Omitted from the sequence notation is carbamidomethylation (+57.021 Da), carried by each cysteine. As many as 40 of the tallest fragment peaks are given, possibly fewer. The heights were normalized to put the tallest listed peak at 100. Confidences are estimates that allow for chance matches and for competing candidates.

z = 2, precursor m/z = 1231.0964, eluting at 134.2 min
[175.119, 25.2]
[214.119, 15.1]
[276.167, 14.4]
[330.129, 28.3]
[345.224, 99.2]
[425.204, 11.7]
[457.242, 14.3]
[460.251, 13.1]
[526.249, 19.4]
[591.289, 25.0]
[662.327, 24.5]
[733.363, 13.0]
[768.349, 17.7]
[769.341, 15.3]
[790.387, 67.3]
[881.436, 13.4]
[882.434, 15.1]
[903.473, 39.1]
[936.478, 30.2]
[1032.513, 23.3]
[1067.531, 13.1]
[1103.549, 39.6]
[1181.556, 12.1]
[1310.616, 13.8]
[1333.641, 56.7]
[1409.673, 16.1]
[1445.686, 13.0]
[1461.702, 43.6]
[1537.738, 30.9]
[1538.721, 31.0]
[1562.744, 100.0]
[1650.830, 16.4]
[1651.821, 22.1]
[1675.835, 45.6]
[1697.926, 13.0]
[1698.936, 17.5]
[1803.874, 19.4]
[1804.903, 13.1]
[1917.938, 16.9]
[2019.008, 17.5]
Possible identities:
- EAELTNQLTQTEAELGAAMDGLR (0.99)
Modified residues: none; Mass error: -0.8 ppm; Matched intensity: 73%; Bonds covered: 17 of 22; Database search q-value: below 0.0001; From protein: Uncharacterized protein (SPO3632, Q5LMD2); Position in protein: 67-89; Order not shown by the fragments: E1-E3, L4-T5, T11-E12, G21-L22
What each peak is:
mz,ion
175.119,y1
330.129,b3
345.224,y3
425.204,b4-H2O
457.242,int LTNQ
460.251,y4
526.249,b5-H2O
591.289,y5
662.327,y6
733.363,y7
768.349,b7-H2O
769.341,b7-NH3
790.387,y8
881.436,b8-H2O
882.434,b8-H2O iso1
903.473,y9
1032.513,y10
1103.549,y11
1333.641,y13
1461.702,y14
1562.744,y15
1675.835,y16
1803.874,y17
1917.938,y18

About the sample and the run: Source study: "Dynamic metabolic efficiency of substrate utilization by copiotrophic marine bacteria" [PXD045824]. The study's record names Alteromonas macleodii and Ruegeria pomeroyi DSS-3. Conditions of this sample: strain: DSS-3; material: cells; medium: glucose + acetate. The digest was prepared with trypsin. Spectra from Orbitrap Fusion.